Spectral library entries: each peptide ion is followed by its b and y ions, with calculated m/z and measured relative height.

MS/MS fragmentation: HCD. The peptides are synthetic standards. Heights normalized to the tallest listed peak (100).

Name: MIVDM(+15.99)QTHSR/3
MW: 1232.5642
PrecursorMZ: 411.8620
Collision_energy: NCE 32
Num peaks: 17
175.12 33 y1
200.11 7 y3²⁺
245.13 29 b2
250.63 4 y4²⁺
262.15 64 y2
314.66 5 y5²⁺
388.18 42 y6²⁺
399.21 73 y3
445.69 71 y7²⁺
486.72 6 b8²⁺
495.23 33 y8²⁺
500.26 100 y4
551.77 3 y9²⁺
628.32 79 y5
775.35 25 y6
890.38 45 y7
989.45 4 y8

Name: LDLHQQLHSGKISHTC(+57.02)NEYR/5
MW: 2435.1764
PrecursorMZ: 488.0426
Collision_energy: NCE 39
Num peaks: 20
175.12 83 y1
229.12 16 b2
240.13 16 b4²⁺
338.18 100 y2
467.22 24 y3
490.21 7 y7²⁺
533.72 11 y8²⁺
581.27 43 y4
590.26 7 y9²⁺
657.33 8 b17³⁺
682.82 16 y11²⁺
726.34 30 y12²⁺
735.38 24 b6
741.30 47 y5
794.87 14 y13²⁺
842.35 65 y6
851.41 6 y14²⁺
979.41 19 y7
1066.44 29 y8
1179.52 10 y9

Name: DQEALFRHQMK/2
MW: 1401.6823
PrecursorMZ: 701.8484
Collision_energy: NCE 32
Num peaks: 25
147.11 37 y1
244.09 100 b2
278.15 34 y2
373.14 67 b3
406.21 18 y3
444.17 42 b4
480.27 10 y7²⁺
499.25 18 b8²⁺
515.78 25 y8²⁺
543.27 21 y4
557.26 9 b5
563.28 99 b9²⁺
580.31 33 y9²⁺
628.80 29 b10²⁺
644.33 50 y10²⁺
699.37 28 y5
704.33 5 b6
846.44 68 y6
860.43 38 b7
959.52 61 y7
997.48 45 b8
1030.56 63 y8
1125.54 22 b9
1159.60 61 y9
1256.58 10 b10

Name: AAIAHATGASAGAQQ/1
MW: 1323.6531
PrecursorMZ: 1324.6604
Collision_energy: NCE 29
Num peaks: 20
275.14 7 y2
327.20 7 b4
403.19 7 y4
464.26 64 b5
474.23 6 y5
535.30 99 b6
636.35 65 b7
689.32 5 y8
693.37 42 b8
764.40 100 b9
790.37 19 y9
851.44 51 b10
861.41 32 y10
922.47 40 b11
979.50 29 b12
998.47 65 y11
1050.53 77 b13
1069.50 28 y12
1178.59 99 b14
1182.59 16 y13

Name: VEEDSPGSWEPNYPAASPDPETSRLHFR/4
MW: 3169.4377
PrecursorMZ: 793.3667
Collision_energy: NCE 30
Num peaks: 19
175.12 5 y1
229.12 8 b2
358.16 1 b3
560.22 2 b5
560.95 12 y15³⁺
571.81 78 y9²⁺
677.85 17 y11²⁺
721.36 12 y12²⁺
756.88 23 y13²⁺
792.40 20 y14²⁺
801.33 2 b8
840.93 100 y15²⁺
871.08 4 y23³⁺
922.46 9 y16²⁺
979.48 4 y17²⁺
987.41 5 b9
1028.01 20 y18²⁺
1116.45 5 b10
1142.61 7 y9